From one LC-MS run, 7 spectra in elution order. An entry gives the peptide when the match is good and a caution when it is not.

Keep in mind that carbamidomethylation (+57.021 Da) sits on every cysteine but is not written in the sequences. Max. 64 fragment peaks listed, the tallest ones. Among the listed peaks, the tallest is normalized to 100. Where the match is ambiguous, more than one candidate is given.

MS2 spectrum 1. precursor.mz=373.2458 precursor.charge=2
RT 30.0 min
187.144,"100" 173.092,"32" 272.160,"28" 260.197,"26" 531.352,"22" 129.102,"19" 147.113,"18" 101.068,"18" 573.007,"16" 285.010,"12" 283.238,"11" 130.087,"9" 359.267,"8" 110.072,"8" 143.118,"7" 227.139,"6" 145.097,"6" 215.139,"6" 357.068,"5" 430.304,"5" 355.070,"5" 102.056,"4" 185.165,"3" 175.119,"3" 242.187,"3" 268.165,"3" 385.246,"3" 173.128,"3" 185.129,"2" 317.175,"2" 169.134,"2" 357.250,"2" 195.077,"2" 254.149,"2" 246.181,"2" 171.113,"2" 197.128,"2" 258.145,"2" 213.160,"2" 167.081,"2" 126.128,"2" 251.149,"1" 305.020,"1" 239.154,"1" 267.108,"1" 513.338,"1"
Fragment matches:
129.102,y1-H2O
130.087,y1-NH3
143.118,internal-AV-CO
145.097,internal-TA-CO
147.113,y1
171.113,internal-AV
173.092,internal-TA
185.165,internal-VL-CO
187.144,a2
197.128,b2-H2O
213.160,internal-VL
215.139,b2
242.187,y2-H2O
254.149,internal-TAV-H2O
260.197,y2
272.160,internal-TAV
359.267,y3
385.246,internal-ITAV
430.304,y4
513.338,y5-H2O
531.352,y5
Peptide candidates:
  TITAVLK | probable, 95%
Modifications: none
Calculated mass: 744.4745 Da
Order taken from the database: T1-I2

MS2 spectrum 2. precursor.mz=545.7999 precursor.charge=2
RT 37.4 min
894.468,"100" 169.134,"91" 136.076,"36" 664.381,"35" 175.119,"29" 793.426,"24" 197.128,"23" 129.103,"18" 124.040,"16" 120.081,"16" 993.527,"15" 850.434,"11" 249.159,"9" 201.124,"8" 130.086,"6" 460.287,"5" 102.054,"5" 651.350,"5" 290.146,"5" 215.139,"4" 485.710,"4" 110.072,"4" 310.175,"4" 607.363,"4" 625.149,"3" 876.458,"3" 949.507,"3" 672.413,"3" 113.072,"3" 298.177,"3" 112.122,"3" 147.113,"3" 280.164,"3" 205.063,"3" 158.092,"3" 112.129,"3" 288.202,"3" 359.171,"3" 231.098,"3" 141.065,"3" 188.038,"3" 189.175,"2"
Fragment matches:
102.054,Imm-E
120.081,Imm-F
158.092,y1-NH3
169.134,a2
175.119,y1
197.128,b2
201.124,internal-VT
231.098,internal-TE
280.164,b3-H2O
288.202,y2
298.177,b3
460.287,y4
607.363,y5
664.381,y6
793.426,y7
876.458,y8-H2O
894.468,y8
993.527,y9
Peptide candidates:
  PVTEGFTAIR | probable, 90%
Modifications: none
Calculated mass: 1089.5819 Da
Order taken from the database: T7-A8

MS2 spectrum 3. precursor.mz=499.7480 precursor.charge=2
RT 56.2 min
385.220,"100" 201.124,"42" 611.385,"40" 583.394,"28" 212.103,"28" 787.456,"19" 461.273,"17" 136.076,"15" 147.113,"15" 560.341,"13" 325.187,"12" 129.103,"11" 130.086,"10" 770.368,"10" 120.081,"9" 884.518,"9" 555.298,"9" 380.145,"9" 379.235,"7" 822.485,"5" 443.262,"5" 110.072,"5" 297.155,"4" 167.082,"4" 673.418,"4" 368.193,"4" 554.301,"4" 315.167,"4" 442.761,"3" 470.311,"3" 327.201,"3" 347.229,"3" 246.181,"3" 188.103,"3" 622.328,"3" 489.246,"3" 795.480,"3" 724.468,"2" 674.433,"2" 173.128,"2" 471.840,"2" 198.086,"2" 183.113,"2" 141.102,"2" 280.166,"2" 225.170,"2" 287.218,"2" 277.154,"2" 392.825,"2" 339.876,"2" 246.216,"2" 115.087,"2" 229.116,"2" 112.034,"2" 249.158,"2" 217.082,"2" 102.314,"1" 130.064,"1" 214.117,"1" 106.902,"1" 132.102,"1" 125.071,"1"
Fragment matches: no ion series assigned
Peptide candidates: no peptide assigned
Seems to contain ions of: RLDLIPNLVNTVK, charge 3, m/z 498.97; its peaks: y1 147.113, y2 246.181, y3 347.229, b3 385.220, y4 461.273, y5 560.341, b5 611.385, b7 822.485, y8 884.518

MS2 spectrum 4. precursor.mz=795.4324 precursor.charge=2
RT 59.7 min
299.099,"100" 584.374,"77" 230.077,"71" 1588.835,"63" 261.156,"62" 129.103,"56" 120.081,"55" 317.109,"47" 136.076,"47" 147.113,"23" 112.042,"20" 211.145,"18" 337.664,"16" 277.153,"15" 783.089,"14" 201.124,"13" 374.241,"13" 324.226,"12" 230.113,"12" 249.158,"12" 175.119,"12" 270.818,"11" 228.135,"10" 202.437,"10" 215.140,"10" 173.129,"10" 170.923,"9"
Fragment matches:
120.081,Imm-F
129.103,y1-H2O
147.113,y1
173.129,internal-SI-CO
201.124,internal-SI
211.145,internal-PL
215.140,internal-IT
228.135,internal-IN
230.077,b2
261.156,y2
299.099,b3-H2O
317.109,b3
324.226,internal-PLI
374.241,y3
584.374,y5
Peptide candidates:
  NDSITFSLQPLINK | probable, 90%
Modifications: none
Calculated mass: 1588.8461 Da
Order taken from the database: N1-D2, I4-Q9, P10-L11

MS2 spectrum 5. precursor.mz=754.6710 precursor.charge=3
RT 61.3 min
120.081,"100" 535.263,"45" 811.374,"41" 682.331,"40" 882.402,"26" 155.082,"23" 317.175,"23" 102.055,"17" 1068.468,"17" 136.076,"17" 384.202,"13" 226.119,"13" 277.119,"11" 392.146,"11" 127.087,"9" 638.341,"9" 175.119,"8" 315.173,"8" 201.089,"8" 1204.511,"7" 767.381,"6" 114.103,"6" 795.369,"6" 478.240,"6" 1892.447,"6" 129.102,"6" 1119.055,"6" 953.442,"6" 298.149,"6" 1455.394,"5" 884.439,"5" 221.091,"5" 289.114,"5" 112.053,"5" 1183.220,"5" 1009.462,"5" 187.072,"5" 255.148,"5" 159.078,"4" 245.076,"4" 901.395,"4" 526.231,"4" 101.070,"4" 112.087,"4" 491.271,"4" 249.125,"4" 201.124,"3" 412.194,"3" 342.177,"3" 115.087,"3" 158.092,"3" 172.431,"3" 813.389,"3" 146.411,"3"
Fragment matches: no ion series assigned
Peptide candidates: unknown

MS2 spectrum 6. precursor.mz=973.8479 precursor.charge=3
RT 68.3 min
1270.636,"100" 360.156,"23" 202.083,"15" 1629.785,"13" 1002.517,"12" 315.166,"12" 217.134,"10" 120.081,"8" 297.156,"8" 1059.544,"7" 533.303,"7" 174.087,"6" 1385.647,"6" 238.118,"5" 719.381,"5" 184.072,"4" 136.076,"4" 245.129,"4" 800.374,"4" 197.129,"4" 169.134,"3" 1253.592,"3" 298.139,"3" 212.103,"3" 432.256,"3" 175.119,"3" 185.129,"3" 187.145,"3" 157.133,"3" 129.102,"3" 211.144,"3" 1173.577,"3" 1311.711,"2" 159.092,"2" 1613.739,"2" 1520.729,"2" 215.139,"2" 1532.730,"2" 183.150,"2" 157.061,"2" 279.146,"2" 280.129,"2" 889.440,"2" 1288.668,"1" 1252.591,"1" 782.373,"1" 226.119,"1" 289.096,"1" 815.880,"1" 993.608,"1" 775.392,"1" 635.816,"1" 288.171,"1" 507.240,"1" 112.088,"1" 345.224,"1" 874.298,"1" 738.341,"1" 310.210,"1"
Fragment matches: no ion series assigned
Peptide candidates: unidentified
Seems to contain ions of: NSLPFDPNGPWWTSGLR, charge 2, m/z 972.47; its peaks: y1 175.119, b2 202.083, b3 315.166, y3 345.224, y4 432.256, y5 533.303, y6 719.381, y8 1002.517, y9 1059.544, y10 1173.577, y11 1270.636, y13 1532.730, y14 1629.785

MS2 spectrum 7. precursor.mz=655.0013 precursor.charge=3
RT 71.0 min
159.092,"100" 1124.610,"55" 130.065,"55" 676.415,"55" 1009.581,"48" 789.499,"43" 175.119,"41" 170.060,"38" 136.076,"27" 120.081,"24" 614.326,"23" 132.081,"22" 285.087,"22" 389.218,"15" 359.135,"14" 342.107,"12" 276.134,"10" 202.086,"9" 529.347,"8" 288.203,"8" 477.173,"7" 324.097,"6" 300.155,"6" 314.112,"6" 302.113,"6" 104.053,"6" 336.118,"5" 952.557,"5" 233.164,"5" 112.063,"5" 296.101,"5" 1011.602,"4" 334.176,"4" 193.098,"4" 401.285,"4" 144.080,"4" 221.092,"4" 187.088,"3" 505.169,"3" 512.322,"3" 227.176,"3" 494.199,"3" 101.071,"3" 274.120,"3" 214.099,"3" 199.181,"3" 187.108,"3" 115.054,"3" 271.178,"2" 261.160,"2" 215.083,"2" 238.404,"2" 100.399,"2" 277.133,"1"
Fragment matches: no ion series assigned
Peptide candidates: no peptide assigned

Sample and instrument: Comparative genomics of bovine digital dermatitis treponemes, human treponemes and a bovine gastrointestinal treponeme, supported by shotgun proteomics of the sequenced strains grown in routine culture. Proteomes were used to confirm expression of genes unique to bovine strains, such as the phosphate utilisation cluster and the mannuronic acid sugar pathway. Peptides were generated by digestion with trypsin. The mass spectrometer was Q Exactive.